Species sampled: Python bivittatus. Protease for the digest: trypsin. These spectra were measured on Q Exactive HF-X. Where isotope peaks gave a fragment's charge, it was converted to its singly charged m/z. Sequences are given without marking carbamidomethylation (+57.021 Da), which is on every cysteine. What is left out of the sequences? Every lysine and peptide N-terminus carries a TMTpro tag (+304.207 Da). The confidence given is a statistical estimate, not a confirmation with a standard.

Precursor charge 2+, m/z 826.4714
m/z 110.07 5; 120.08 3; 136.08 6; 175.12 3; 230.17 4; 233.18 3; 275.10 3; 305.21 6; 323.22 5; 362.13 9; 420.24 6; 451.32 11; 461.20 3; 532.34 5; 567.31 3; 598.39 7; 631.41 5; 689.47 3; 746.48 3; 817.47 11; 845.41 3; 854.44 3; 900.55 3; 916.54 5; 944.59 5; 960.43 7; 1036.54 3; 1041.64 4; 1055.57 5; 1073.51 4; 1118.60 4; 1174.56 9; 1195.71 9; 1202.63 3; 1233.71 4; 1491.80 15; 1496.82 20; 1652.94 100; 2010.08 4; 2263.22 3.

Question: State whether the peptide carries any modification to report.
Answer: No, nothing to report.

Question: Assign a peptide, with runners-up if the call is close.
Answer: {"DFWTTVFK": "confident"}

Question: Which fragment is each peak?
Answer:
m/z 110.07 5 unknown; 120.08 3 Imm-F; 136.08 6 unknown; 175.12 3 unknown; 230.17 4 unknown; 233.18 3 unknown; 275.10 3 unknown; 305.21 6 intact tag; 323.22 5 unknown; 362.13 9 unknown; 420.24 6 b1+; 451.32 11 y1+; 461.20 3 unknown; 532.34 5 unknown; 567.31 3 b2+; 598.39 7 y2+; 631.41 5 unknown; 689.47 3 unknown; 746.48 3 unknown; 817.47 11 unknown; 845.41 3 unknown; 854.44 3 b4+; 900.55 3 unknown; 916.54 5 unknown; 944.59 5 unknown; 960.43 7 unknown; 1036.54 3 b6-H2O+; 1041.64 4 unknown; 1055.57 5 unknown; 1073.51 4 unknown; 1118.60 4 unknown; 1174.56 9 unknown; 1195.71 9 unknown; 1202.63 3 unknown; 1233.71 4 unknown; 1491.80 15 unknown; 1496.82 20 unknown; 1652.94 100 unknown; 2010.08 4 unknown; 2263.22 3 unknown.

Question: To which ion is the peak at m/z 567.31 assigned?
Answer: Ion b2+ is the peak at m/z 567.31: the first 2 residues (DF), charge 1+.